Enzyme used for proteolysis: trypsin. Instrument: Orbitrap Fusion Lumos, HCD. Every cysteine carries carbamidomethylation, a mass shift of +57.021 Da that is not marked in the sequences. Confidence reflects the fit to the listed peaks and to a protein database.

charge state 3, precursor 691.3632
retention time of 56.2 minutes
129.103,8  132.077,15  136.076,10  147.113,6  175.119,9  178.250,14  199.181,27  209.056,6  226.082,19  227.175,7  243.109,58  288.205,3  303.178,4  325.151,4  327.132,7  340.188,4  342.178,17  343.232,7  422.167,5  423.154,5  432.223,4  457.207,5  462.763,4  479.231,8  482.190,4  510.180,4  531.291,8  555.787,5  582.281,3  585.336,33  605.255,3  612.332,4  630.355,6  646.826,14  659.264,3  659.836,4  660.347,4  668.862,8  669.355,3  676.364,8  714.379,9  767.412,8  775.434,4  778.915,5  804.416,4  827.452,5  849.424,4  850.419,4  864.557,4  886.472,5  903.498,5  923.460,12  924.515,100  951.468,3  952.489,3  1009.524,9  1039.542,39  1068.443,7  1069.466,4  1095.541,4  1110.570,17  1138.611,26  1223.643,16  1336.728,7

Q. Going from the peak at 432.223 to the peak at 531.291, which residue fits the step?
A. Gap of 99.068 observed, consistent with residue mass 99.068 for valine (V).

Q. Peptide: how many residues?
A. Peptide length = 19 residues.

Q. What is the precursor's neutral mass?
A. Applying (m/z − 1.00728) × 3 yields 2071.068 Da.

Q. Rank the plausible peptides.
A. IISSDGYILTNQHVVEGAR (prob. 0.99)

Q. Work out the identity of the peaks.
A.
- y1, 175.119
- y3, 303.178
- y4, 432.223
- y5, 531.291
- y6, 630.355
- y7, 767.412
- y9, 1009.524
- y10, 1110.570
- y10²⁺, 555.787
- y11, 1223.643
- y11²⁺, 612.332
- y12, 1336.728
- y12²⁺, 668.862
- y14²⁺, 778.915
- y17²⁺, 923.460
- b2, 227.175
- b8, 849.424
- y12-NH3²⁺, 660.347
- a2, 199.181
- int SDGY, 423.154
- imm(Y), 136.076